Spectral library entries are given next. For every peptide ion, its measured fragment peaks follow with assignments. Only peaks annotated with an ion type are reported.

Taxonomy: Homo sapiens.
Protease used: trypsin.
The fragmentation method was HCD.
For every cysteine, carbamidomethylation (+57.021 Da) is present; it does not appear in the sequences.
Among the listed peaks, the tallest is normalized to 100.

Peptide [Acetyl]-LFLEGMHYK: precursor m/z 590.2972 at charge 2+
110.071 <8> <imm(H)>, 120.081 <100> <imm(F)>, 128.107 <7> <a1>,
129.102 <6> <y1-18>, 130.085 <4> <y1-17>, 233.165 <27> <int. FL-28>,
243.135 <5> <int. LE>, 261.159 <5> <int. FL>, 301.131 <5> <int. HY>,
303.171 <31> <b2>, 310.175 <5> <y2>, 416.251 <5> <b3>,
447.233 <9> <y3>, 635.299 <27> <y5>, 746.324 <11> <y6-18>,
764.336 <33> <y6>, 877.419 <19> <y7>
Estimated confidence: 99%

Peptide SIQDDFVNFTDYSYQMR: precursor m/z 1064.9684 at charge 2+
120.081 <9> <imm(F)>, 173.128 <43> <a2>, 175.119 <12> <y1>,
201.124 <11> <b2>, 244.092 <14> <int. QD>, 306.160 <12> <y2>,
329.181 <9> <b3>, 359.120 <49> <int. QDD>, 684.309 <45> <y5>,
847.371 <27> <y6>, 962.398 <45> <y7>, 1210.524 <18> <y9>,
1324.557 <100> <y10>, 1423.611 <18> <y11>
Estimated confidence: 99%

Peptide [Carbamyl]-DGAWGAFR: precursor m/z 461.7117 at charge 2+
198.050 <7> <b2-18>, 216.061 <63> <b2>, 230.128 <2> <int. AW-28>,
258.123 <2> <int. AW>, 259.103 <8> <a3>, 269.087 <8> <b3-18>,
287.098 <19> <b3>, 305.160 <7> <y2-17>, 310.152 <19> <y5-17(2+)>,
315.144 <4> <int. GAW>, 318.665 <3> <y5(2+)>, 322.187 <21> <y2>,
376.196 <2> <y3-17>, 393.223 <7> <y3>, 433.218 <4> <y4-17>,
450.245 <90> <y4>, 473.176 <3> <b4>, 530.198 <2> <b5>,
619.297 <7> <y5-17>, 636.322 <100> <y5>, 707.362 <6> <y6>,
764.382 <25> <y7>
Estimated confidence: 99%

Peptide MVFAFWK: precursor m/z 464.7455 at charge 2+
120.082 <21> <imm(F)>, 129.104 <9> <y1-18>, 130.087 <2> <y1-17>,
147.114 <11> <y1>, 159.093 <20> <imm(W)>, 191.120 <2> <int. FA-28>,
203.123 <100> <a2>, 219.115 <9> <int. FA>, 231.118 <17> <b2>,
306.162 <3> <int. FW-28>, 316.168 <3> <y2-17>, 318.184 <3> <int. VFA>,
333.195 <33> <y2>, 334.157 <6> <int. FW>, 366.185 <17> <int. FAF>,
480.266 <17> <y3>, 551.300 <15> <y4>, 698.373 <59> <y5>,
797.443 <19> <y6>
Estimated confidence: 99%